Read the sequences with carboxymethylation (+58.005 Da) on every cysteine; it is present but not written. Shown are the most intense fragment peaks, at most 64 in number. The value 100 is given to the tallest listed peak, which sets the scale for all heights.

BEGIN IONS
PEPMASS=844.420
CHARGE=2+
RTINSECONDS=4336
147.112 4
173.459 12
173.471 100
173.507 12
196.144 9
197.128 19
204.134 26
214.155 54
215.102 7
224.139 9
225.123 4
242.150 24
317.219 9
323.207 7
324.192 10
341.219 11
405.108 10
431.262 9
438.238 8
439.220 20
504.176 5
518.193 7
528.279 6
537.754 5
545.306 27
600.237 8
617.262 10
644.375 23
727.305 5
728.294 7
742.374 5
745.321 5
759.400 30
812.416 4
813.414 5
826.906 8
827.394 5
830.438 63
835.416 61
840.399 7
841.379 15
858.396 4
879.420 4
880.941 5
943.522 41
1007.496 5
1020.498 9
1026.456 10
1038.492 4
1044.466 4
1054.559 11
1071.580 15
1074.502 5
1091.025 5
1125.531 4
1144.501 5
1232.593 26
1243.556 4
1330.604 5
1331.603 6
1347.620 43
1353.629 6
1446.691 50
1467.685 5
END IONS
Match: QIVDCQLADVNNIGK (99%)
Modified residues: only the fixed ones; Monoisotopic mass: 1686.8247 Da; Bond coverage: 13 of 14; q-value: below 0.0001
Interpreted peaks: y1+ +K (147.112) | y2+ +G (204.134) | y3+ +I (317.219) | y4+ +N (431.262) | y5+ +N (545.306) | y6+ +V (644.375) | y7+ +D (759.400) | y8+ +A (830.438) | y9+ +L (943.522) | y10+ +Q (1071.580) | y11+ +C (1232.593) | y12+ +D (1347.620) | y13+ +V (1446.691) | b2+ +QI (242.150) | b3+ +V (341.219) | b5+ +DC (617.262) | b6+ +Q (745.321) | b7+ +L (858.396) | b9+ +AD (1044.466) | y5-NH3+ (528.279) | y7-NH3+ (742.374) | y8-NH3+ (813.414) | y10-NH3+ (1054.559) | y12-NH3+ (1330.604) | b2-H2O+ (224.139) | b2-NH3+ (225.123) | b3-H2O+ (323.207) | b3-NH3+ (324.192) | b4-H2O+ (438.238) | b4-NH3+ (439.220) | b5-NH3+ (600.237) | b6-H2O+ (727.305) | b6-NH3+ (728.294) | b7-H2O+ (840.399) | b7-NH3+ (841.379) | b9-H2O+ (1026.456) | b10-H2O+ (1125.531) | b13-NH3+ (1467.685) | a2+ (214.155) | precursor-H2O++ (835.416) | internal VD (215.102) | internal DCQ (405.108) | internal VDCQ (504.176) | internal DCQL (518.193) | y12-NH3+ isotope (1331.603)

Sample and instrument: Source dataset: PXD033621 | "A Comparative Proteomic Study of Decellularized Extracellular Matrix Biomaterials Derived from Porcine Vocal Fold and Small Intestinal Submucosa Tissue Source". Biological source: Sus scrofa. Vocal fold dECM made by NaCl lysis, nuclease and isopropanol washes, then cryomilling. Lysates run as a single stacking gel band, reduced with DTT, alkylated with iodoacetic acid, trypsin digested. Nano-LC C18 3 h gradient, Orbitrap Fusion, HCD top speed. Protein cleavage by trypsin. Instrument = Orbitrap Fusion.